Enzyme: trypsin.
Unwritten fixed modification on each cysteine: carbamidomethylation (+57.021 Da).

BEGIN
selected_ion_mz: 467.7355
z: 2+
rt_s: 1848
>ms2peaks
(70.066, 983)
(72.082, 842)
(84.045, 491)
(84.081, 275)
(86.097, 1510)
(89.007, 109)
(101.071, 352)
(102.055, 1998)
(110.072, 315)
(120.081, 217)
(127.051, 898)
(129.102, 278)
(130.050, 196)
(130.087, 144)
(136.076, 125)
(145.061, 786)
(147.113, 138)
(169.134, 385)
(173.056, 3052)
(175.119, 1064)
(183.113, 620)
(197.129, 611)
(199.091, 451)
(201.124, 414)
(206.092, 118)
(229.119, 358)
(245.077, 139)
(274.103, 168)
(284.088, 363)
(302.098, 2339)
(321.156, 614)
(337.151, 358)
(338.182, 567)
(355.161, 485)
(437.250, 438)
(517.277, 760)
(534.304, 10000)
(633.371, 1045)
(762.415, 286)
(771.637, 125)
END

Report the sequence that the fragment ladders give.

The precursor has m/z 467.7355 and charge 2+, which gives a neutral mass of 933.456 Da.

We read the y series from the C-terminus, starting from water plus a proton (19.018):
y1 175.119: +156.101 = R
y2 338.182: +163.063 = Y
y3 437.250: +99.068 = V
y4 534.304: +97.054 = P
y5 633.371: +99.067 = V
y6 762.415: +129.044 = E
MH+ - last y ion: 172.05 = a gap (could be D + G, in either order)

For the b series, read from the N-terminus and start from a proton (1.007):
b2 173.056: +172.049 = a gap (could be D + G, in either order)
b3 302.098: +129.042 = E

These steps get as far as <gap 172.049>EVPVYR, leaving the gaps open.

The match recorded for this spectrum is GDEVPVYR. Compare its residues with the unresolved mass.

172.049 Da is GD, whose residues add up to 172.048.
Total: 933.456 Da calculated, 933.456 Da from the precursor.

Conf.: 99%
Peak assignments:
175.119	y1
338.182	y2
437.250	y3
534.304	y4
633.371	y5
762.415	y6
173.056	b2
302.098	b3
321.156	y2-NH3
517.277	y4-NH3
284.088	b3-H2O
145.061	a2
274.103	a3
169.134	VP-CO internal
197.129	VP internal
201.124	EV-CO internal
229.119	EV internal
245.077	DE internal
70.066	imm P
72.082	imm V
84.045	imm E-H2O
102.055	imm E
136.076	imm Y